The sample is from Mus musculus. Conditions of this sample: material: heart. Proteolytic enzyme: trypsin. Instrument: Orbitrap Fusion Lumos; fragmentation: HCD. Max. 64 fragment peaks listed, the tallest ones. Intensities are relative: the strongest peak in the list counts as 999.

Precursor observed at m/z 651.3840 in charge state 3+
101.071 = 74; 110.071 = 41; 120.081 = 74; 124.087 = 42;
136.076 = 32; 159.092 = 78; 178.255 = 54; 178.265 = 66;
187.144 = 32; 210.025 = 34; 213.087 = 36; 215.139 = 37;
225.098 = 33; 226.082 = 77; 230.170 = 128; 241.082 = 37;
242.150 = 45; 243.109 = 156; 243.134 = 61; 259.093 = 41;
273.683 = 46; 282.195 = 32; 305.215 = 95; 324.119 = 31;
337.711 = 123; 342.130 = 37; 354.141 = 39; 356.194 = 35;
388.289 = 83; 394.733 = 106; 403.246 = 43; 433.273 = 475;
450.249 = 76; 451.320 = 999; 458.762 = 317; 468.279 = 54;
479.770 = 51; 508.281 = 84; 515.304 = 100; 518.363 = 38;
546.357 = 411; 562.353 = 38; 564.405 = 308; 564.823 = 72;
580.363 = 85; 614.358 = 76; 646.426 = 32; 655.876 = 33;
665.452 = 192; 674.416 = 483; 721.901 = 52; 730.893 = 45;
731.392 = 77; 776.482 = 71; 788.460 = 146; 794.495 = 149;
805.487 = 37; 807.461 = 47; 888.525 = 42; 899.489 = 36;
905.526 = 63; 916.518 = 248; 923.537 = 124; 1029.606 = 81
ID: (+304.21)-QIQNQLEETLK(+304.21) (99%)
Modifications: a TMTpro tag on the N-terminus and a TMTpro tag on K11
Calculated monoisotopic mass: 1951.1235 Da
Error: +3.4 ppm
Explained intensity: 65%
Backbone bonds with an ion: 10 of 10
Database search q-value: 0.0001
Protein match: BAR/IMD domain-containing adapter protein 2 (Baiap2, Q8BKX1)
Protein's organism: Mus musculus
Neutral mass: 1951.130 Da
Residues whose order the peaks leave open: none
Matched peaks: 451.320: y1+ | 674.416: b3+ | 433.273: b1+ | 546.357: b2+ | 564.405: y2+ | 916.518: b5+ | 665.452: y3+ | 243.109: int. QN | 794.495: y4+ | 788.460: b4+ | 923.537: y5+ | 305.215: tag ion | 1029.606: b6+ | 101.071: imm(Q) | 776.482: y4-H2O+ | 905.526: y5-H2O+ | 243.134: int. LE | 242.150: int. IQ | 888.525: a5+ | 259.093: int. EE | 518.363: a2+ | 215.139: int. TL | 241.082: int. EE-H2O | 899.489: b5-NH3+ | 356.194: int. IQN | 646.426: a3+ | 187.144: int. TL-CO